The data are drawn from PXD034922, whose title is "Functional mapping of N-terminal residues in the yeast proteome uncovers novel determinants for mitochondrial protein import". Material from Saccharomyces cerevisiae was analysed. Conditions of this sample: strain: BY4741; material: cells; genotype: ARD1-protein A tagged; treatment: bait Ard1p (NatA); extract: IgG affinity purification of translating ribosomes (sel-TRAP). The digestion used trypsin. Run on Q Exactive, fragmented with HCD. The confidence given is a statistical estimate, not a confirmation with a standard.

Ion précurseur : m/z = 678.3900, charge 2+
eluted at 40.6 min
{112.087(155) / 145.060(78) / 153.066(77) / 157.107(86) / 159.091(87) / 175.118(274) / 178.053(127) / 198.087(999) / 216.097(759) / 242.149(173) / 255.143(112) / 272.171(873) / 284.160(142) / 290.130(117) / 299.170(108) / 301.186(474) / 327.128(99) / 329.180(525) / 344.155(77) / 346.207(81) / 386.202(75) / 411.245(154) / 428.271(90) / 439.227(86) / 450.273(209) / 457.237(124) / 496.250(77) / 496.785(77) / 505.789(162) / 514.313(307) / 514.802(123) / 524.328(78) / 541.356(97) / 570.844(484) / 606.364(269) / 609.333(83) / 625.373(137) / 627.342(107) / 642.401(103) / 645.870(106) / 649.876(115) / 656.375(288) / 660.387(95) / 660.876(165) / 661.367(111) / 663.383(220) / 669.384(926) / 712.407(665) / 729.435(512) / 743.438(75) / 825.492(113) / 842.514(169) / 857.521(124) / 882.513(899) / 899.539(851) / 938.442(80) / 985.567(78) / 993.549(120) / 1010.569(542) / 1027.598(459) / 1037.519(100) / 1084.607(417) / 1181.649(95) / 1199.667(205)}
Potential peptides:
  GSALQGISTLRPR: 99%
Modifications: none | Elemental formula: C57H102N20O18 | Intensity explained: 80% | Backbone bonds with an ion: 12 of 12 | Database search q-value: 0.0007 | Neutral mass: 1354.765 Da
Explained peaks:
{112.087(155) = imm. R-NH3 / 145.060(78) = b2+ / 153.066(77) = none / 157.107(86) = y1-H2O+ / 159.091(87) = none / 175.118(274) = y1+ / 178.053(127) = none / 198.087(999) = b3-H2O+ / 216.097(759) = b3+ / 242.149(173) = internal-LQ / 255.143(112) = y2-NH3+ / 272.171(873) = y2+ / 284.160(142) = none / 290.130(117) = none / 299.170(108) = internal-LQG / 301.186(474) = a4+ / 327.128(99) = none / 329.180(525) = b4+ / 344.155(77) = none / 346.207(81) = none / 386.202(75) = internal-QGIS / 411.245(154) = y3-NH3+ / 428.271(90) = y3+ / 439.227(86) = b5-H2O+ / 450.273(209) = y8++ / 457.237(124) = b5+ / 496.250(77) = b6-H2O+ / 496.785(77) = none / 505.789(162) = y9-NH3++ / 514.313(307) = none / 514.802(123) = none / 524.328(78) = y4-NH3+ / 541.356(97) = y4+ / 570.844(484) = y10++ / 606.364(269) = y11++ / 609.333(83) = b7-H2O+ / 625.373(137) = y5-NH3+ / 627.342(107) = b7+ / 642.401(103) = y5+ / 645.870(106) = none / 649.876(115) = y12++ / 656.375(288) = none / 660.387(95) = none / 660.876(165) = none / 661.367(111) = none / 663.383(220) = none / 669.384(926) = p-H2O++ / 712.407(665) = y6-NH3+ / 729.435(512) = y6+ / 743.438(75) = none / 825.492(113) = y7-NH3+ / 842.514(169) = y7+ / 857.521(124) = none / 882.513(899) = y8-NH3+ / 899.539(851) = y8+ / 938.442(80) = none / 985.567(78) = none / 993.549(120) = none / 1010.569(542) = y9-NH3+ / 1027.598(459) = y9+ / 1037.519(100) = none / 1084.607(417) = b11+ / 1181.649(95) = b12+ / 1199.667(205) = none}